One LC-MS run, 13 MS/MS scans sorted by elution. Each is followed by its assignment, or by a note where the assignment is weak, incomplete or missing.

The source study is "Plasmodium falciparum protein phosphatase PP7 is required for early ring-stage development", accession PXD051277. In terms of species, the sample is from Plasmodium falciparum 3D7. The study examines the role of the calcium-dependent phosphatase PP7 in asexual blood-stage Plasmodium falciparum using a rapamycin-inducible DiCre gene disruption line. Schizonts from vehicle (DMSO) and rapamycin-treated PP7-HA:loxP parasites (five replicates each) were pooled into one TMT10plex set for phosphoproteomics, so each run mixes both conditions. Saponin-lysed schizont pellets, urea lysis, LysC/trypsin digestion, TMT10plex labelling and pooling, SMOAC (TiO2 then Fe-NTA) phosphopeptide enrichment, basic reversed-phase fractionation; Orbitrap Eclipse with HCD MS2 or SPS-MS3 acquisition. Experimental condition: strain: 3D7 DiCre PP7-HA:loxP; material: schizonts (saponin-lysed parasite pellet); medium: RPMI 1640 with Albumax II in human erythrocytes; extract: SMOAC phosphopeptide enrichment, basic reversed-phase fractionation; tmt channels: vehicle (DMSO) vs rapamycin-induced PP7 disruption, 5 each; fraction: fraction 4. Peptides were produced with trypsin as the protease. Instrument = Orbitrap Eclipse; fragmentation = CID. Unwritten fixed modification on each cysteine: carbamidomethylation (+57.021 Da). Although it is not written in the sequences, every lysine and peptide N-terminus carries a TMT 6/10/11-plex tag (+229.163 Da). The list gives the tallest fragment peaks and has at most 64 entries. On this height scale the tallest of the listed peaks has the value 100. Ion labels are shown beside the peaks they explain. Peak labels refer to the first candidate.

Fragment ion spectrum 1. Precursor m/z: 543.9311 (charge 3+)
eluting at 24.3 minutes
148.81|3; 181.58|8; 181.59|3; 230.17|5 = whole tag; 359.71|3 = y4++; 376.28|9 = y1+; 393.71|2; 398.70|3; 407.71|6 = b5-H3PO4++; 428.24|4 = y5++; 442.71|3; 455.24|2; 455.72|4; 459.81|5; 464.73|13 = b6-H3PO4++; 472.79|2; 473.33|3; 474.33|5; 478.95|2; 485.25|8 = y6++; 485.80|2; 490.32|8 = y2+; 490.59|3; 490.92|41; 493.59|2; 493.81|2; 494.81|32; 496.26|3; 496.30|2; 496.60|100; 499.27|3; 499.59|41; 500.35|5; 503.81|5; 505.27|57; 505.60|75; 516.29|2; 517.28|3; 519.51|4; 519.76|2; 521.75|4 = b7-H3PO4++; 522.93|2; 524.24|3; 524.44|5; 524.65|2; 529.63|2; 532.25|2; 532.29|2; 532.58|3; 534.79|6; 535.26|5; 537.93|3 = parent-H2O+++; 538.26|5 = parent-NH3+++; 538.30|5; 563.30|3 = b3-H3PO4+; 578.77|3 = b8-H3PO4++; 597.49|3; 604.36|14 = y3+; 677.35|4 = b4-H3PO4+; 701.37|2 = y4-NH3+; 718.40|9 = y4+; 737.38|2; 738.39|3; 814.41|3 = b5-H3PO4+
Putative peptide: YTS[Phospho]NHNNNK, 0.85 / YT[Phospho]SNHNNNK, 0.15
Elemental formula: C60[13C]8H107N18[15N]2O24P
Cleavages seen: 6 of 8

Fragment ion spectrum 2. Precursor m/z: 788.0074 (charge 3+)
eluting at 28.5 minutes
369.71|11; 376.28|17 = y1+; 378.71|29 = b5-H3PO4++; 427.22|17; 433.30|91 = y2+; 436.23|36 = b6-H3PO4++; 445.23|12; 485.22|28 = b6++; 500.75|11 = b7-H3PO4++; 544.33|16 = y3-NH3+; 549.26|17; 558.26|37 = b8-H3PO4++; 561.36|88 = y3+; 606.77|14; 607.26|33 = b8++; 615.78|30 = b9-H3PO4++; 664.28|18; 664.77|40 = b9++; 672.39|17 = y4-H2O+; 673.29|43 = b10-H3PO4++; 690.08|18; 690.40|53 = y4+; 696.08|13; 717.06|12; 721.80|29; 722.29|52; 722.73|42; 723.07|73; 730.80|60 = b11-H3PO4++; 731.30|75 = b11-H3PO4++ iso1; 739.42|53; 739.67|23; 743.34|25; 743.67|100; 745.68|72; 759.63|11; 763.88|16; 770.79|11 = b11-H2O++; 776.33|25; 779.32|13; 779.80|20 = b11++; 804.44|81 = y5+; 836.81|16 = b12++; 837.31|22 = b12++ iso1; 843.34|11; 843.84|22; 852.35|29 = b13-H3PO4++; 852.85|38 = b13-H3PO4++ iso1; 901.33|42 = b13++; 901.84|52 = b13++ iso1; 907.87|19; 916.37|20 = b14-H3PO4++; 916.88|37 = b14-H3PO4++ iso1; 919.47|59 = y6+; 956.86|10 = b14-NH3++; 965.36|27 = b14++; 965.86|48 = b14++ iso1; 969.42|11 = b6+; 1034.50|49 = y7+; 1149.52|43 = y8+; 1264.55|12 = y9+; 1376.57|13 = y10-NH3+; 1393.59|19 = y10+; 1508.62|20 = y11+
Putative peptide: RVSS[Phospho]DDEDDDDNEQGK, 0.60 / RVS[Phospho]SDDEDDDDNEQGK, 0.35

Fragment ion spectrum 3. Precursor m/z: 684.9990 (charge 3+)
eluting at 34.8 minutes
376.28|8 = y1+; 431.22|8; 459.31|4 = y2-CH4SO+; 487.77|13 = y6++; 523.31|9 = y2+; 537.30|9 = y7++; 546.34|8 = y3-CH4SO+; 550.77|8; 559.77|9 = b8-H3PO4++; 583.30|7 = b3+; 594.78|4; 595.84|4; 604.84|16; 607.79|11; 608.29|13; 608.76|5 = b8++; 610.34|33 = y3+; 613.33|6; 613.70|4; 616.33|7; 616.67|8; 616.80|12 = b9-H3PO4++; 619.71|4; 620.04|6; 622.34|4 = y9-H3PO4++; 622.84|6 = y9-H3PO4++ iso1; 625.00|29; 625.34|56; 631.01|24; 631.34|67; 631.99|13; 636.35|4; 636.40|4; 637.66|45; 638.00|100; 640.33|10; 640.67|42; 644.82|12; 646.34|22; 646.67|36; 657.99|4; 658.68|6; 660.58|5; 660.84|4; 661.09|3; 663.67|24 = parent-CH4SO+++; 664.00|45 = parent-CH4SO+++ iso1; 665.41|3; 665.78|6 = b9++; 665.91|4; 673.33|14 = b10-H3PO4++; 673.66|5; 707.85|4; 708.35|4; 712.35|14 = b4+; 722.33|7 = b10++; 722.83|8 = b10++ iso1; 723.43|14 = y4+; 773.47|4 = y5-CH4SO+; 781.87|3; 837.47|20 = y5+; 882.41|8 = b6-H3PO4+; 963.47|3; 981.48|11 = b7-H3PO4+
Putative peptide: SHEETS[Phospho]VHNLSM[Oxidation]K, 0.70 / SHEET[Phospho]SVHNLSM[Oxidation]K, 0.25

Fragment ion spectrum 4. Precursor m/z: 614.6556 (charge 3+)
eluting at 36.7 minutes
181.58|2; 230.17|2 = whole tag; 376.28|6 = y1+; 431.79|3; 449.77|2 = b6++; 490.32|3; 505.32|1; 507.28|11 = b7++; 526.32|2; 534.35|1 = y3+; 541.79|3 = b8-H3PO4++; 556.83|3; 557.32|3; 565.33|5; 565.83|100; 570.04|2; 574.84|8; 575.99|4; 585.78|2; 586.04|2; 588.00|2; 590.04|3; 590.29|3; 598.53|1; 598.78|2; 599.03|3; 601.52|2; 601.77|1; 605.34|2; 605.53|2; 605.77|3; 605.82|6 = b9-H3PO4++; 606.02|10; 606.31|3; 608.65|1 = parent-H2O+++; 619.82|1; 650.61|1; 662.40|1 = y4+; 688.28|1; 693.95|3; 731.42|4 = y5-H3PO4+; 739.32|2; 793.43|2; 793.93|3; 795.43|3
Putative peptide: ANRVVEDS[Phospho]QSAK, 0.90
Elemental formula: C68[13C]8H131N20[15N]2O28P
Cleavages seen: 5 of 11
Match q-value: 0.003

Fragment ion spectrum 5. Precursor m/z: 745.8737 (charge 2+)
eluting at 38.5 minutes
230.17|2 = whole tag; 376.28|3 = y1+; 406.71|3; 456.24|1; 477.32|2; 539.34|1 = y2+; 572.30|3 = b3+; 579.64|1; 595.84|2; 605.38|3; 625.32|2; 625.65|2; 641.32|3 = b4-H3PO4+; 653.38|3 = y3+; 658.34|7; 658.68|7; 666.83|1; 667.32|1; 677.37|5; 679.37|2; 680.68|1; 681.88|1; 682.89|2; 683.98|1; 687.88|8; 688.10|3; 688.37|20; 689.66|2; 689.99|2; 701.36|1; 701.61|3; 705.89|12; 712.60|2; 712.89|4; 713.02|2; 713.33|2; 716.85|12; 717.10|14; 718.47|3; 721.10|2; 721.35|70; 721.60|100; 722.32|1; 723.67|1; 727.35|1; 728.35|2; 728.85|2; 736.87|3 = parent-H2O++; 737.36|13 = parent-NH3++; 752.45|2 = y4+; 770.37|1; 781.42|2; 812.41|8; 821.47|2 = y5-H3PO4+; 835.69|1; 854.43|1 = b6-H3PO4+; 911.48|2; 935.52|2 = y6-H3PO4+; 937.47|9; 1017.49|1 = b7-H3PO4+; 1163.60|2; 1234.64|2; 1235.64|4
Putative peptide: NNNS[Phospho]VNYK, 0.90
Elemental formula: C55[13C]8H102N15[15N]2O22P
Cleavages seen: 5 of 7
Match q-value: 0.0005

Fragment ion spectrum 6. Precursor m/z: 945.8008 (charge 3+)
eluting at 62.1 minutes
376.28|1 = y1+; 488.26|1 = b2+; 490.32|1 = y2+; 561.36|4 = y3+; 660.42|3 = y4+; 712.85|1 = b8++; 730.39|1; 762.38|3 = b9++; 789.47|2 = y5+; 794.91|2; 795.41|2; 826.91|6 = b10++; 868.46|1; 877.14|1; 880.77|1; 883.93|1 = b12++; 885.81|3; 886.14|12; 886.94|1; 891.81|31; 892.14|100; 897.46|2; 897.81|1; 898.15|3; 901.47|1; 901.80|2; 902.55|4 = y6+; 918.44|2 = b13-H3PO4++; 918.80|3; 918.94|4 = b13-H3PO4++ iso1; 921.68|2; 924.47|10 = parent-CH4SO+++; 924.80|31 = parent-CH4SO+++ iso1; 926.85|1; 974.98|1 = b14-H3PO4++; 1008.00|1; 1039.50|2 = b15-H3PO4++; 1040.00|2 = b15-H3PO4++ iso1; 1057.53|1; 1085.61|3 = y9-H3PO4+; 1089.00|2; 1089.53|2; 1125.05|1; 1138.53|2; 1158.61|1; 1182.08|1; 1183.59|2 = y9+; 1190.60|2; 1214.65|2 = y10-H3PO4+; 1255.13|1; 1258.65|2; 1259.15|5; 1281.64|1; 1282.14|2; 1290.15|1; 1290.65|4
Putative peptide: EETM[Oxidation]NGCKVEGGS[Phospho]LEVANK, 0.90
Elemental formula: C106[13C]12H199N27[15N]3O43PS2
Cleavages seen: 11 of 18
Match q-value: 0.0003

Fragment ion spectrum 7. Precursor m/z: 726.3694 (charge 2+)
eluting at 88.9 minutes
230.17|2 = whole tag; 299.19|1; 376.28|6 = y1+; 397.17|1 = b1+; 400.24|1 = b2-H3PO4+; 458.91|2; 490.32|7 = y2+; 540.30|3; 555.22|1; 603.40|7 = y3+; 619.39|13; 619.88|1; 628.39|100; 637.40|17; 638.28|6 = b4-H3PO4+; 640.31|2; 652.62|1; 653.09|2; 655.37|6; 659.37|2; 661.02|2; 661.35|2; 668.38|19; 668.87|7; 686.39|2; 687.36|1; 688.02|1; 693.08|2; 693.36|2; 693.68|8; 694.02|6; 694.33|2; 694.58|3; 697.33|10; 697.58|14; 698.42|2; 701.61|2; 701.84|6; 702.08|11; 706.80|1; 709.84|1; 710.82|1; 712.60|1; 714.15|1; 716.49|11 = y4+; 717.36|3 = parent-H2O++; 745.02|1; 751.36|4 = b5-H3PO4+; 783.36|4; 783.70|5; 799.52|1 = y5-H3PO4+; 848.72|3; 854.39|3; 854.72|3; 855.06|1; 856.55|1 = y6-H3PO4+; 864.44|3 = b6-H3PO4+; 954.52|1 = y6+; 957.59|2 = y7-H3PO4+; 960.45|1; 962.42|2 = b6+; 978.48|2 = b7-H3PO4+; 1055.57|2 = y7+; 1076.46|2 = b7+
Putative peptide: S[Phospho]TGT[Phospho]LLNK, 0.99
Elemental formula: C51[13C]8H106N12[15N]2O23P2
Cleavages seen: 6 of 7
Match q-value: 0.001

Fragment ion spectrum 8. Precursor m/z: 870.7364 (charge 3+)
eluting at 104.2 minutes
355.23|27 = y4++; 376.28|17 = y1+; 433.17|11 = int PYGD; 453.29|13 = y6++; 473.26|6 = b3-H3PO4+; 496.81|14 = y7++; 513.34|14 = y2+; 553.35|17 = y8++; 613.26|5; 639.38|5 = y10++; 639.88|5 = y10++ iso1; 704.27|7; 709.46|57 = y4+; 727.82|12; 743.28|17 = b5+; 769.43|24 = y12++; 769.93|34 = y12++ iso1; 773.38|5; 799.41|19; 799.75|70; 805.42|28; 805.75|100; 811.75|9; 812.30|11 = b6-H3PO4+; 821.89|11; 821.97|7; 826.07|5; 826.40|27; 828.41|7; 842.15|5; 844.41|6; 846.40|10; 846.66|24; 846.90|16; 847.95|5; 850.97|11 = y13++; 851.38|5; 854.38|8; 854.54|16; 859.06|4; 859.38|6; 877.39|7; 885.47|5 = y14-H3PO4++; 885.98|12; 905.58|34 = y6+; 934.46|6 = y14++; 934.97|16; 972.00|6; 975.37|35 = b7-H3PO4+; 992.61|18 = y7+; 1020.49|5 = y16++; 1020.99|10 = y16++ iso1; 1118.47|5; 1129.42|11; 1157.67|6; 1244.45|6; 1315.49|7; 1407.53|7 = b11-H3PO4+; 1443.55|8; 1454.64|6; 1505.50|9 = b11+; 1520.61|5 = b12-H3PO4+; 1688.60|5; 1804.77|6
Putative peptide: SSS[Phospho]GDS[Phospho]YPYGDISPVPVHK, 0.45 / SS[Phospho]SGDS[Phospho]YPYGDISPVPVHK, 0.25 / S[Phospho]SSGDS[Phospho]YPYGDISPVPVHK, 0.25

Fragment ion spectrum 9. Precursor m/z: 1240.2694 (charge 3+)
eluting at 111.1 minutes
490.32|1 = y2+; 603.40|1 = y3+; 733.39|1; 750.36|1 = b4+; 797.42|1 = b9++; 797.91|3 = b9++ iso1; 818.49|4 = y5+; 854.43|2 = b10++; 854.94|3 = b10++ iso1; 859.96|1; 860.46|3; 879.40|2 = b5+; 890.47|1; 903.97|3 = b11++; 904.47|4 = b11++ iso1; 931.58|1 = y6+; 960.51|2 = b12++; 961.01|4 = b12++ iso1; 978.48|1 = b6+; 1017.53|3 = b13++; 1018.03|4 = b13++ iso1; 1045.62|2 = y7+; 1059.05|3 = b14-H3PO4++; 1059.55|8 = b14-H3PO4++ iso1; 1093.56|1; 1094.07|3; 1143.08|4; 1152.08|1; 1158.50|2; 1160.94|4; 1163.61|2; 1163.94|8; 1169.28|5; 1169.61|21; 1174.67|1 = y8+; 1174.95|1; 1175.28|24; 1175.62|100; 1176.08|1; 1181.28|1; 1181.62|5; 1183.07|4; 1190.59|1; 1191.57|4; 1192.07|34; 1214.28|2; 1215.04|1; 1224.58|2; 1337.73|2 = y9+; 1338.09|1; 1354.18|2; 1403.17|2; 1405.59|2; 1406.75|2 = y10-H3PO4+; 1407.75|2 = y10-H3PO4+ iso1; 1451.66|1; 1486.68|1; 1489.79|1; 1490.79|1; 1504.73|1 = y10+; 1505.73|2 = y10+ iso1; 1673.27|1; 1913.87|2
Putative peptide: NYNEEVKEENVLNT[Phospho]S[Phospho]YENISQLNK, 0.90
Elemental formula: C146[13C]12H253N36[15N]3O59P2
Cleavages seen: 16 of 23
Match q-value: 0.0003

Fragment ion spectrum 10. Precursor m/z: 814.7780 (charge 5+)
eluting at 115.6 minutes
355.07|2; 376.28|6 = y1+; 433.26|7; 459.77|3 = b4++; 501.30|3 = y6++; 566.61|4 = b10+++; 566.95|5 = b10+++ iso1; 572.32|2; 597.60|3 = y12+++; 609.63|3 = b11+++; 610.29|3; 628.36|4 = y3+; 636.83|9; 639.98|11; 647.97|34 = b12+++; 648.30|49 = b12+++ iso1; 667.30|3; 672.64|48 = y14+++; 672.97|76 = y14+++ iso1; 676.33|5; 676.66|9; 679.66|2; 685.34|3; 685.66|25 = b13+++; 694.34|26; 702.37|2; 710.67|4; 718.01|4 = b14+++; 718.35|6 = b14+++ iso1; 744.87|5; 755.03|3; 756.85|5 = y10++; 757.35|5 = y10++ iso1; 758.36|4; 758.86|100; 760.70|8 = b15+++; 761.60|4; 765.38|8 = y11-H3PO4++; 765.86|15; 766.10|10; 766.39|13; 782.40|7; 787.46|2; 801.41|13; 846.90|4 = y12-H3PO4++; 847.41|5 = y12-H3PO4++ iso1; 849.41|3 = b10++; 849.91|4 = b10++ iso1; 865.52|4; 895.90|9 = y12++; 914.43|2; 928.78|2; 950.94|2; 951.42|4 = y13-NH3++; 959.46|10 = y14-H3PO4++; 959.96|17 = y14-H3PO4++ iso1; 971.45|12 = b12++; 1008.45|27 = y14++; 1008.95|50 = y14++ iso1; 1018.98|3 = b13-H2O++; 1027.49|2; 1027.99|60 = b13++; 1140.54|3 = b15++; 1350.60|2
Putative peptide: SKEDSHYNYDEDLPQYDS[Phospho]NDDFLIHDK, 0.90
Elemental formula: C167[13C]12H261N39[15N]3O64P
Cleavages seen: 11 of 26
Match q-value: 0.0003

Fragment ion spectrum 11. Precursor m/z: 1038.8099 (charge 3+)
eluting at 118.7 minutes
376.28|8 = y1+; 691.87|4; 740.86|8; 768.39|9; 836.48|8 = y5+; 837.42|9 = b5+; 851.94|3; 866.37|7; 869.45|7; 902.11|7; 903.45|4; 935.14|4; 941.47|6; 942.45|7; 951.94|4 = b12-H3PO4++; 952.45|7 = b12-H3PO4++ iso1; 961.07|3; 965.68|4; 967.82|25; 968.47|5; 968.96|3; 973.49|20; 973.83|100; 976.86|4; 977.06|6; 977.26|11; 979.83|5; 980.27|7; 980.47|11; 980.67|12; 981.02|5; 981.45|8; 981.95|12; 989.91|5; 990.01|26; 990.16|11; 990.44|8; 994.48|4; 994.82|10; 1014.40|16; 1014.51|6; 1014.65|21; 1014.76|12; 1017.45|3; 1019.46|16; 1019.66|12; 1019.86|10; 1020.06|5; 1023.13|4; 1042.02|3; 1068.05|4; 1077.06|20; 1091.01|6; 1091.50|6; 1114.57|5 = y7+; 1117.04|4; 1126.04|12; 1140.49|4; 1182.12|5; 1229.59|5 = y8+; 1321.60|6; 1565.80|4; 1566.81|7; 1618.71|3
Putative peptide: EYLSDS[Phospho]ELS[Phospho]KDDYDMTIDK, 0.75 / EYLS[Phospho]DS[Phospho]ELSKDDYDMTIDK, 0.05 / EYLS[Phospho]DSELS[Phospho]KDDYDMTIDK, 0.05

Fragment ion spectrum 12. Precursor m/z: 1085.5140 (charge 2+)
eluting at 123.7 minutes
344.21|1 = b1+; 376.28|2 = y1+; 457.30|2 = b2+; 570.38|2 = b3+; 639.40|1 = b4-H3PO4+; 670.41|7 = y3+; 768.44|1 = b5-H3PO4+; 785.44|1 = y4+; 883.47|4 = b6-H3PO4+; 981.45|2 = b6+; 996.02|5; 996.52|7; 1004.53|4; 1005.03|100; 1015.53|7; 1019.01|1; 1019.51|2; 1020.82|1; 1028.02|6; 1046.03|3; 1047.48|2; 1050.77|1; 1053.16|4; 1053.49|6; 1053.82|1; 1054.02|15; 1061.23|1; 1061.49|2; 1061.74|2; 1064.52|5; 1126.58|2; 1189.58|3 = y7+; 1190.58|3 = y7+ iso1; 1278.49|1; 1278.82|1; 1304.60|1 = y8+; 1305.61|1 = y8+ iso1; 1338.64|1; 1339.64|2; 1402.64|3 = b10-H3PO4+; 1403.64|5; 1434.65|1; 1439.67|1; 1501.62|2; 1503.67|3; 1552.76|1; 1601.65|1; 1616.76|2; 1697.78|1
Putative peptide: NILS[Phospho]EDM[Oxidation]QEDFFK, 0.90
Elemental formula: C87[13C]8H147N18[15N]2O33PS
Cleavages seen: 8 of 12
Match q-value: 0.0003

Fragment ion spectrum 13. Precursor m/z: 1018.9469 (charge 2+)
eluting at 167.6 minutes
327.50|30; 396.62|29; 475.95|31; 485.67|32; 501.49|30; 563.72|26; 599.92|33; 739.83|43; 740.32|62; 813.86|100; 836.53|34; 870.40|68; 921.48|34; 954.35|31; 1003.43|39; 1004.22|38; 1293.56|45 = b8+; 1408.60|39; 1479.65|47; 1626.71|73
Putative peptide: TFYS[Phospho]VQEENAFIS[Phospho]I, 0.40 / TFY[Phospho]SVQEENAFIS[Phospho]I, 0.10 / T[Phospho]FYSVQEENAFIS[Phospho]I, 0.10